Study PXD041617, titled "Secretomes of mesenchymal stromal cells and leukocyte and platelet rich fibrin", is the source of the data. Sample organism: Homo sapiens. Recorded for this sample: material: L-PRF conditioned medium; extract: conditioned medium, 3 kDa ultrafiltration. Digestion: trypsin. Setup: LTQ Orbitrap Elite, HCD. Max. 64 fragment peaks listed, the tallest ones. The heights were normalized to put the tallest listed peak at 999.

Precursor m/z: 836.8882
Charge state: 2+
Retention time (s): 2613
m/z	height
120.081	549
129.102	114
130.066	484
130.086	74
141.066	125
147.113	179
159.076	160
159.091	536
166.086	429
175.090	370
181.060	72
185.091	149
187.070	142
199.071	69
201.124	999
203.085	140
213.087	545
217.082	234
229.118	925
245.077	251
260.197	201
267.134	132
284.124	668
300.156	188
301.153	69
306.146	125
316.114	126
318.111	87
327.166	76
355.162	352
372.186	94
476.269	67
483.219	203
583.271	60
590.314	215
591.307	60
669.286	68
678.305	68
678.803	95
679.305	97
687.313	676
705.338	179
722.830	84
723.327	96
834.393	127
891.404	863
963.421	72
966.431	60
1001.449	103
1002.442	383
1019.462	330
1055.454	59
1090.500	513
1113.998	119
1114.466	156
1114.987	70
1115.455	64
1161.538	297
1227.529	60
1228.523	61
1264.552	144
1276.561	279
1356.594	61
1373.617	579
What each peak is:
- y1-18, 129.10
- y1-17, 130.09
- y1, 147.11
- internal DA-28, 159.08
- internal PD-28, 185.09
- internal DA, 187.07
- internal SE-18, 199.07
- a2, 201.12
- internal PD, 213.09
- internal SE, 217.08
- b2, 229.12
- internal ED, 245.08
- y2, 260.20
- internal APD, 284.12
- b3, 300.16
- internal APDA, 355.16
- y4, 476.27
- internal PDAAQ, 483.22
- b6, 583.27
- y5, 590.31
- y13-18^2, 678.31
- y13-17^2, 678.80
- y13-17^2 isotope, 679.31
- y13^2, 687.31
- y6, 705.34
- y14^2, 722.83
- y14^2 isotope, 723.33
- y8, 891.40
- y9-18, 1001.45
- y9-17, 1002.44
- y9, 1019.46
- y10, 1090.50
- y11, 1161.54
- y12, 1276.56
- y13-17, 1356.59
- y13, 1373.62
Best candidate: DLAPDAAQGEDNSEIK, 99%
PTMs: none; Molecular formula: C68H109N19O30; Calculated monoisotopic mass: 1671.7588 Da; Share of listed intensity explained: 70%; Protein match: Bridging integrator 2 (BIN2, Q9UBW5); Protein's organism: Homo sapiens; Precursor neutral mass: 1671.762 Da